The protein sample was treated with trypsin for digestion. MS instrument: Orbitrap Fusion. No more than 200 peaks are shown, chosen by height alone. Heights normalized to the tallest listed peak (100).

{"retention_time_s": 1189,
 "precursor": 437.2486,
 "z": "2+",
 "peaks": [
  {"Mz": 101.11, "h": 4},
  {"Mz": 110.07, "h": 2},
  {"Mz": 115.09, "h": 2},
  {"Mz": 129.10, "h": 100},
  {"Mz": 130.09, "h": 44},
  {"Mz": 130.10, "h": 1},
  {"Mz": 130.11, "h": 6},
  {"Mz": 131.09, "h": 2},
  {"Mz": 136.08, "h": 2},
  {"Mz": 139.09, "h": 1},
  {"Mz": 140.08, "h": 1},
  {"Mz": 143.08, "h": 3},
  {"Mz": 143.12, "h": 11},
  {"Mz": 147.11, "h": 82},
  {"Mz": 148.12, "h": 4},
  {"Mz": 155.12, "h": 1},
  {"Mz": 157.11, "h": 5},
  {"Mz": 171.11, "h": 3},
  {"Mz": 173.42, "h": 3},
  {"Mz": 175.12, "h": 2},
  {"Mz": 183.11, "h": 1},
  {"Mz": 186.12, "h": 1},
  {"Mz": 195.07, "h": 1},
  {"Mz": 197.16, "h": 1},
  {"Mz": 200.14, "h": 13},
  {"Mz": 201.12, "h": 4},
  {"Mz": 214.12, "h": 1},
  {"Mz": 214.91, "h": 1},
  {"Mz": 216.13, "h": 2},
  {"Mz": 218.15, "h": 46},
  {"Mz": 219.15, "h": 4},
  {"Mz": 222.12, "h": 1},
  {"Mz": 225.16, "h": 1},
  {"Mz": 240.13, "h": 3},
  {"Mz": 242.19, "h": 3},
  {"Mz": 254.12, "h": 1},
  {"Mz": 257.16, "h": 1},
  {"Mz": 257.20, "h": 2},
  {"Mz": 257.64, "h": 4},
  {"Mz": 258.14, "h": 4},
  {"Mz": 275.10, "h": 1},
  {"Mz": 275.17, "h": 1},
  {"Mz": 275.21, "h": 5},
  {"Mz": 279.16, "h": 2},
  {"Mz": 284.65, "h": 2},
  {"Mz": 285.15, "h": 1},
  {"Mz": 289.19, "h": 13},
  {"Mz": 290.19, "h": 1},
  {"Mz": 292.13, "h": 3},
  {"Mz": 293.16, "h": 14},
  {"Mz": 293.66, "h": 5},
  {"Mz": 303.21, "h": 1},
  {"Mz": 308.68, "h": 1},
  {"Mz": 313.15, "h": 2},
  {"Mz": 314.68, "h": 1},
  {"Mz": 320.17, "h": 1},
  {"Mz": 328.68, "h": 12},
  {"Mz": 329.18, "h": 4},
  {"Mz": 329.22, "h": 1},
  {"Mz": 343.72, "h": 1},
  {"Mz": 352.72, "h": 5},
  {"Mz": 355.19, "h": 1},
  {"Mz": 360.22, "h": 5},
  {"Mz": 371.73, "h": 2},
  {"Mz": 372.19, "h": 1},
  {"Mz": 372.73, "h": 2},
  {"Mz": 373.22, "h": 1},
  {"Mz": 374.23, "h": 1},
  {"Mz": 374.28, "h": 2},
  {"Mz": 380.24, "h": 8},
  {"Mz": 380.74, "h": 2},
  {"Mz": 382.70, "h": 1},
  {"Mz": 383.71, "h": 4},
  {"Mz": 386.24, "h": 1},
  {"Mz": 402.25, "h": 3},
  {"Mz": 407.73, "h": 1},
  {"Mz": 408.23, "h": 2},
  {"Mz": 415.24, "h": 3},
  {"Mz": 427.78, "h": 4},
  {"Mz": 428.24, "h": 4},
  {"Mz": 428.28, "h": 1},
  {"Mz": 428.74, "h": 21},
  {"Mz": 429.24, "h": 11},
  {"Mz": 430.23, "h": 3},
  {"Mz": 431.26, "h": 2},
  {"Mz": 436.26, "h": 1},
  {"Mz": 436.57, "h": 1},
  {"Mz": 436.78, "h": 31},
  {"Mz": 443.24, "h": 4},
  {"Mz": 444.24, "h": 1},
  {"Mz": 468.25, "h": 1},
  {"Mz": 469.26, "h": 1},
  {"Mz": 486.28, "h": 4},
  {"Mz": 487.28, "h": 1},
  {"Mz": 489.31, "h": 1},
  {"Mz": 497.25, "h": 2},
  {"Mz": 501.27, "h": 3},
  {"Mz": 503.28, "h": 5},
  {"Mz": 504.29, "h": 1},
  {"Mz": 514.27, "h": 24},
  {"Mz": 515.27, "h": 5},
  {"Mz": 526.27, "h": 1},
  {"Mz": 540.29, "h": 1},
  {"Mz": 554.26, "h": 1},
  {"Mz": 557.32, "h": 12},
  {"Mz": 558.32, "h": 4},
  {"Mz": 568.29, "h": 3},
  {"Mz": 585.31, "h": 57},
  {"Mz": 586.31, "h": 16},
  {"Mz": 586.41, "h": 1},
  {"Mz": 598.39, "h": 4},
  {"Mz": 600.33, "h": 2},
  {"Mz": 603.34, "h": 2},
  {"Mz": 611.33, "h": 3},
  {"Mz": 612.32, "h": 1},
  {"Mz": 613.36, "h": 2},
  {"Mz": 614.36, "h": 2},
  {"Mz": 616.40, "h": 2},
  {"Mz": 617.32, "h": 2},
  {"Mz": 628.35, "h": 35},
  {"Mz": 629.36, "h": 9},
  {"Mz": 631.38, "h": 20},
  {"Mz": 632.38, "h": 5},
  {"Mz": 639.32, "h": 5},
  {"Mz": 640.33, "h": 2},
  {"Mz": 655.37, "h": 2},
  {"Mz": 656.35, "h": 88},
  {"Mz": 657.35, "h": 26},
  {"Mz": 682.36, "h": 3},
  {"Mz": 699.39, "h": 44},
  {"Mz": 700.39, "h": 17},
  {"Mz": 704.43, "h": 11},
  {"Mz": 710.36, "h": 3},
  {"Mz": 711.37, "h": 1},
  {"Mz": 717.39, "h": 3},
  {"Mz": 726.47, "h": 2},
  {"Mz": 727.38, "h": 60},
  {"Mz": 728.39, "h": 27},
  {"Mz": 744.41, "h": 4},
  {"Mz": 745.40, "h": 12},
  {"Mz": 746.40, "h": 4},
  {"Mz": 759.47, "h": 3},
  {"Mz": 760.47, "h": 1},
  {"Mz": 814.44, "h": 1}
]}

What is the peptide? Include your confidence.
RNTAAAAAK - 0.99

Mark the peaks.
mz,ion
129.10,y1-H2O
656.35,b7
147.11,y1
727.38,b8
585.31,b6
218.15,y2
130.09,y1-NH3
699.39,a8
628.35,a7
728.39,b8 M+1
657.35,b7 M+1
514.27,b5
428.74,parent-NH3++
700.39,a8 M+1
586.31,b6 M+1
293.16,b6++
289.19,y3
200.14,y2-H2O
328.68,b7++
557.32,a6
429.24,parent-NH3++ M+1
629.36,a7 M+1
130.11,y1-H2O M+1
360.22,y4
639.32,b7-NH3
515.27,b5 M+1
293.66,b6++ M+1
329.18,b7++ M+1
443.24,b4
219.15,y2 M+1
201.12,y2-NH3
558.32,a6 M+1
257.64,b5++
101.11,Imm-K
486.28,a5
148.12,y1 M+1
428.24,parent-H2O++
568.29,b6-NH3
143.08,internal AA
710.36,b8-NH3
717.39,y8
431.26,y5
497.25,b5-NH3
131.09,y1-NH3 M+1
216.13,y5++
115.09,internal AA-CO
603.34,y7
640.33,b7-NH3 M+1
284.65,b6-NH3++
285.15,internal AAAA
254.12,b2-NH3
214.12,internal AAA
320.17,b7-NH3++
444.24,b4 M+1
355.19,b8-H2O++
711.37,b8-NH3 M+1
290.19,y3 M+1
487.28,a5 M+1
222.12,b4++

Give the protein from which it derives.
DUF6465 family protein (WMQ36_00605, A0ABV1CZA0, Enterocloster hominis), residues 6 to 14.